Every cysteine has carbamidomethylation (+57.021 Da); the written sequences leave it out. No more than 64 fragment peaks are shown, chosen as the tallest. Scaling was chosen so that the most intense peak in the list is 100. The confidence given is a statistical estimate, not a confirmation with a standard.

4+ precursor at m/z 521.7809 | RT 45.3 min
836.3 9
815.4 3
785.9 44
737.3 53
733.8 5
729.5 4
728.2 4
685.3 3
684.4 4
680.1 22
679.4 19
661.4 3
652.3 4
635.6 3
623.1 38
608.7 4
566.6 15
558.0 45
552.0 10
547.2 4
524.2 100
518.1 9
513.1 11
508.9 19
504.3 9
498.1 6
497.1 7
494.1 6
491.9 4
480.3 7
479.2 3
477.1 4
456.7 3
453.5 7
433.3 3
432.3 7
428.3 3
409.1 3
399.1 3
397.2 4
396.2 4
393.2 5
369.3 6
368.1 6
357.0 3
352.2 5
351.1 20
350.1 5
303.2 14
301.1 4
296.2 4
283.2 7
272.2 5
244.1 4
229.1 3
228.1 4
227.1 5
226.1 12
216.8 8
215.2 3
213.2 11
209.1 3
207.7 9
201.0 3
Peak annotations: 207.7 b4 2+ or y3-H2O 2+ | 216.8 y3 2+ | 226.1 b2-H2O | 244.1 b2 | 301.1 b3 | 303.2 y2 | 396.2 b4-H2O | 432.3 y3 | 508.9 y8 2+ | 524.2 y13 3+ | 547.2 y4 | 558.0 y14 3+ | 566.6 y9 2+ | 623.1 y10 2+ | 679.4 y11 2+ | 737.3 y12 2+ | 785.9 y13 2+ | 836.3 y14 2+
Ranking:
1) ENGLTPDIIDRLSLDEKR (prob. 99%)
Formula: C88H150N26O32
Calculated mass: 2083.0909 Da
Residues whose order the peaks leave open: E1-N2, R11-L14, K17-R18

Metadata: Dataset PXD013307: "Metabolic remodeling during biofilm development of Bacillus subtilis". The sample material stems from Bacillus subtilis subsp. subtilis NCIB 3610 = ATCC 6051 = DSM 10. Recorded for this sample: strain: NCIB 3610; material: pellicle biofilm cells; time: 28 h. The protease here was trypsin. Tandem mass spectra were obtained by HCD. Fragment tolerance: 0.5 m/z.